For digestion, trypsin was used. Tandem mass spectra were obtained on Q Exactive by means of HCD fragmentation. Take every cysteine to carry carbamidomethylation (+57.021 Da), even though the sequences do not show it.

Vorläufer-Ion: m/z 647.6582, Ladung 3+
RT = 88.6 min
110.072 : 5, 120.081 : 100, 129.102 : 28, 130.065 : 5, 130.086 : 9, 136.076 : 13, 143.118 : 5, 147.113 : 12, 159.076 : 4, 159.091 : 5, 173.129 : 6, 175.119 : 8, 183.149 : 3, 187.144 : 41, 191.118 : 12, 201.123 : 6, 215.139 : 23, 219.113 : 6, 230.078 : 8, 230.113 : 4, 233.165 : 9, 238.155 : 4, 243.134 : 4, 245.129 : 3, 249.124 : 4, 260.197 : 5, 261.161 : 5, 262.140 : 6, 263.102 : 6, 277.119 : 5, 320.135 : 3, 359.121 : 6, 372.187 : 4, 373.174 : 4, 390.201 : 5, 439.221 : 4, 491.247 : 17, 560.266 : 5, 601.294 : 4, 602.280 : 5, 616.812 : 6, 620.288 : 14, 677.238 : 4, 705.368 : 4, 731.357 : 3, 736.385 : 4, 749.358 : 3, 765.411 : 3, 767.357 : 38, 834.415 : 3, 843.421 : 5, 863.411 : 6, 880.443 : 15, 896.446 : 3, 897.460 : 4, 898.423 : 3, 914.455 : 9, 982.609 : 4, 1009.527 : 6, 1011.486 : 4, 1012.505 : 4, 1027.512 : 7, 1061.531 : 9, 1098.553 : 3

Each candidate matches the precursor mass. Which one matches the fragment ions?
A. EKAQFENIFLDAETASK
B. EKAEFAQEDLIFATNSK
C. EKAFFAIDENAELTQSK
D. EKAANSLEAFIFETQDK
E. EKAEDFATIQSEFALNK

Option D.

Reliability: 99%
Annotation:
- immonium F, 120.081
- y1-H2O, 129.102
- y1-NH3, 130.086
- y1, 147.113
- SL-CO internal, 173.129
- AF-CO internal, 191.118
- SL internal, 201.123
- LE-CO internal, 215.139
- AF internal, 219.113
- TQ internal, 230.113
- FI-CO internal, 233.165
- LE internal, 243.134
- b5-NH3++, 249.124
- FI internal, 261.161
- y2, 262.140
- FE internal, 277.119
- y3-H2O, 372.187
- y3-NH3, 373.174
- y3, 390.201
- y4, 491.247
- b6, 601.294
- y5-H2O, 602.280
- y5, 620.288
- y6, 767.357
- b8, 843.421
- y7-NH3, 863.411
- y7, 880.443
- b9-H2O, 896.446
- y16-H2O++, 897.460
- b9, 914.455
- y8, 1027.512
- b10, 1061.531
- y9, 1098.553